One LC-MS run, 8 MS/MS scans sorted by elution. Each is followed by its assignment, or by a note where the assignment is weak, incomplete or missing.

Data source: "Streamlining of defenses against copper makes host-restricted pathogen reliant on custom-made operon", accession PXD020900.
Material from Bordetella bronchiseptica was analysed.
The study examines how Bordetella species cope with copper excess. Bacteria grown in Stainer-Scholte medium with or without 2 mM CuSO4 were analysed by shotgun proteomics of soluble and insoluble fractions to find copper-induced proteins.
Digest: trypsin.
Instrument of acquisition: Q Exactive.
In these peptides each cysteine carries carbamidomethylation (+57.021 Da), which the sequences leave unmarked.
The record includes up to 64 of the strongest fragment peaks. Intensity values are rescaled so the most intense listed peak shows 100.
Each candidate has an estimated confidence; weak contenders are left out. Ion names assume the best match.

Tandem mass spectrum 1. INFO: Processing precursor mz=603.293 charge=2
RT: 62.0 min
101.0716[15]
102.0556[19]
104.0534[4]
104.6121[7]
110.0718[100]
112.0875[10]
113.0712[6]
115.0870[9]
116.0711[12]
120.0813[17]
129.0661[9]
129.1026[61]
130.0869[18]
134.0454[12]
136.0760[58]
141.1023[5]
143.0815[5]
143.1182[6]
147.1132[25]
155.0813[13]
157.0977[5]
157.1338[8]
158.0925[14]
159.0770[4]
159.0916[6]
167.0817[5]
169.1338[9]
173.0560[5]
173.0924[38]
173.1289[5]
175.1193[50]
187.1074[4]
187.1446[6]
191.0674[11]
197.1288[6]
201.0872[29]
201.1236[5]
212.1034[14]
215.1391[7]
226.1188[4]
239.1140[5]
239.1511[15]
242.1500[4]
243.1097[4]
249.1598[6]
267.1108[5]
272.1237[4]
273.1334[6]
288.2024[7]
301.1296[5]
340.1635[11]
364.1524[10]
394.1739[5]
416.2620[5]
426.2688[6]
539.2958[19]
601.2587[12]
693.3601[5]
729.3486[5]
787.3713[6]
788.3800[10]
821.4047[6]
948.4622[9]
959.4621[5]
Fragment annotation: -
Peptide matches: none found
Measured neutral mass: 1204.571 Da

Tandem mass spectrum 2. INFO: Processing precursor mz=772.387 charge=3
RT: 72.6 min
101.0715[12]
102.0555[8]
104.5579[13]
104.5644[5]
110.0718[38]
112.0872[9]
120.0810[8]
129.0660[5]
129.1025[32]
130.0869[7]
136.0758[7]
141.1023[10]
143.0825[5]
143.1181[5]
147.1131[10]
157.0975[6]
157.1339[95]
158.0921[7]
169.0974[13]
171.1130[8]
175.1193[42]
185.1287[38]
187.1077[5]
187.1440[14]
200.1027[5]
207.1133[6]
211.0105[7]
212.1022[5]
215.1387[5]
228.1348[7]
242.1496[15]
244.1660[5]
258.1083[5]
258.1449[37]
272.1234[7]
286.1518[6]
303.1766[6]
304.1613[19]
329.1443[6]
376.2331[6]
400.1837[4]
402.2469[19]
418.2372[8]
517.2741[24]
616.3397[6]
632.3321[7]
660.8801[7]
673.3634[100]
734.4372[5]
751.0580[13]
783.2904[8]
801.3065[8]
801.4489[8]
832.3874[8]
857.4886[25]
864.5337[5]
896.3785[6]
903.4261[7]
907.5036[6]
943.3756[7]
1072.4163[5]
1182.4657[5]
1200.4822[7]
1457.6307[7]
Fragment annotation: -
Peptide matches: no peptide assigned
Measured neutral mass: 2314.139 Da

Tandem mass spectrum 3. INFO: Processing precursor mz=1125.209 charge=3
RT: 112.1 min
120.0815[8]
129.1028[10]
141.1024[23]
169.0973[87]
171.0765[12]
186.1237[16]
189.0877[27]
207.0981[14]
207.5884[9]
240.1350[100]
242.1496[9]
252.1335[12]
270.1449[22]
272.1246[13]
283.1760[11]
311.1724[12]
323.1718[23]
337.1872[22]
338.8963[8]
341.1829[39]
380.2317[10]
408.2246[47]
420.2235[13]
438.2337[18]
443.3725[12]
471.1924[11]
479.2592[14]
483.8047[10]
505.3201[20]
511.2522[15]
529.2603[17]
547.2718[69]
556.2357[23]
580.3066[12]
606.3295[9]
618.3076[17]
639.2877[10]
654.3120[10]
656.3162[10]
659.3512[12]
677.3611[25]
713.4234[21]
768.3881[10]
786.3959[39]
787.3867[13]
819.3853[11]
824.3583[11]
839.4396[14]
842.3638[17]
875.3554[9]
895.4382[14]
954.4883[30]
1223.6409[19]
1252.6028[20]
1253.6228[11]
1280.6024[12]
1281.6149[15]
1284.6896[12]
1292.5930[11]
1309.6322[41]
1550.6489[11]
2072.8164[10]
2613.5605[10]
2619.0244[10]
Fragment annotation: 207.0981 y_2 +ST | 547.2718 y_6 | 618.3076 y_7 +A | 786.3959 y_9 +PA | 954.4883 y_11 +PA | 1223.6409 y_14 +PAT | 471.1924 b_5 | 656.3162 b_7 +GK | 895.4382 b_10 +PAA | 1309.6322 b_15 | 189.0877 y_2-H2O | 529.2603 y_6-H2O | 768.3881 y_9-H2O | 839.4396 y_10-H2O | 639.2877 b_7-NH3 | 1292.5930 b_15-NH3 | 240.1350 int PAA | 252.1335 int PAT-H2O | 270.1449 int PAT | 283.1760 int GKP | 311.1724 int AAPA | 337.1872 int PAPA | 341.1829 int APAT | 408.2246 int PAPAA | 438.2337 int PATPA | 479.2592 int PAAPAA
Peptide matches: {"NNNGAGKPAAGQSAAPAASGGDAGSAPATPAPAAPAATST": "90%"}
Modified residues: none; Protein: Zinc ribbon domain protein (L490_4970, A0ABR4RFV3); Measured neutral mass: 3372.605 Da

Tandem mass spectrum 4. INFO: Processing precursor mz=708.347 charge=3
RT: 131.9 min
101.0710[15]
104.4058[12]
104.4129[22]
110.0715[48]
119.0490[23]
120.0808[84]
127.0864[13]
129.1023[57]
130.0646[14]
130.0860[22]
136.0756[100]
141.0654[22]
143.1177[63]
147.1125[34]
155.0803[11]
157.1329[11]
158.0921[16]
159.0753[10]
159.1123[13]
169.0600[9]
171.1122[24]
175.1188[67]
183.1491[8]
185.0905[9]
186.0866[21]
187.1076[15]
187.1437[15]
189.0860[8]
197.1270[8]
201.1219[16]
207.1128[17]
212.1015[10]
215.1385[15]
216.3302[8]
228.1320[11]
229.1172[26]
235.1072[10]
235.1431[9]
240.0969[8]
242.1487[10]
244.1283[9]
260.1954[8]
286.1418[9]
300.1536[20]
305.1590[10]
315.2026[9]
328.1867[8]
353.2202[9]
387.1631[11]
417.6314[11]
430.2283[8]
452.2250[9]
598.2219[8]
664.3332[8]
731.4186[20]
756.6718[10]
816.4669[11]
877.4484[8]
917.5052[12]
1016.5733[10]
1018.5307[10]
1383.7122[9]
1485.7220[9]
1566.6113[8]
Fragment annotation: -
Peptide matches: unknown
Measured neutral mass: 2122.019 Da

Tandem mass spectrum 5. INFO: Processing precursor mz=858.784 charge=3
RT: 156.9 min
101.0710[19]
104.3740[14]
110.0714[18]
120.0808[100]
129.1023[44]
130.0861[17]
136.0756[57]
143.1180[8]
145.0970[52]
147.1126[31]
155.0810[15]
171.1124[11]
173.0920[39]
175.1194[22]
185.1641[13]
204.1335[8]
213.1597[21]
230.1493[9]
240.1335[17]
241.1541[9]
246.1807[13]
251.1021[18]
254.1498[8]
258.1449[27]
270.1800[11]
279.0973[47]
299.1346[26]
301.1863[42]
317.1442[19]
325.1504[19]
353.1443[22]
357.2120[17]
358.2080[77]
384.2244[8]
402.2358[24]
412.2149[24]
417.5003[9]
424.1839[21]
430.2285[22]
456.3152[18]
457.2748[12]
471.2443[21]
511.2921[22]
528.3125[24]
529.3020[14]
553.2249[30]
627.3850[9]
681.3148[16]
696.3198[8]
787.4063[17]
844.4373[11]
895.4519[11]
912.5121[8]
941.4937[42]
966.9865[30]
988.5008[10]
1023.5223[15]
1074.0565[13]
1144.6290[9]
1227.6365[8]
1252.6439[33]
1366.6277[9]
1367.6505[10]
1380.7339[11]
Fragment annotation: -
Peptide matches: not identified
Measured neutral mass: 2573.330 Da

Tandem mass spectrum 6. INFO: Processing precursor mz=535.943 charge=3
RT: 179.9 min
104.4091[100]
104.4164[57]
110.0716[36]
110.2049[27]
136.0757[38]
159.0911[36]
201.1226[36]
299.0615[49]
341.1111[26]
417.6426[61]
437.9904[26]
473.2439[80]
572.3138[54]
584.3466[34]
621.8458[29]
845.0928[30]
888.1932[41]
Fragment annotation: 572.3138 y_9++ | 621.8458 y_10++ +V | 159.0911 W immonium
Peptide matches: {"M[+15.9949]SEVVSAQWLRQR": "50%"}
Measured neutral mass: 1604.807 Da

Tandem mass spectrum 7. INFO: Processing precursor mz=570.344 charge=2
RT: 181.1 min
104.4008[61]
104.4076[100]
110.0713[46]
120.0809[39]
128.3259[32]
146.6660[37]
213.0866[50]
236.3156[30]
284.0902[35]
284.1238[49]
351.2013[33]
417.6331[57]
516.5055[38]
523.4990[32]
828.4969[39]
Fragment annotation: 828.4969 y_8
Peptide matches: {"LTPDALAVLAR": "60%"}
Measured neutral mass: 1138.673 Da

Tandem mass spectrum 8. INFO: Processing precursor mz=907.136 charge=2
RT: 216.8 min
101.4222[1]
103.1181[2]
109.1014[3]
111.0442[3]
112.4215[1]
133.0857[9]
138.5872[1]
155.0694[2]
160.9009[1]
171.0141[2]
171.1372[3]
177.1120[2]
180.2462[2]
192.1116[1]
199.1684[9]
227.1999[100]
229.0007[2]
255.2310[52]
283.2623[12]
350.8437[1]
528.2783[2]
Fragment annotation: -
Peptide matches: no peptide assigned
Measured neutral mass: 1812.257 Da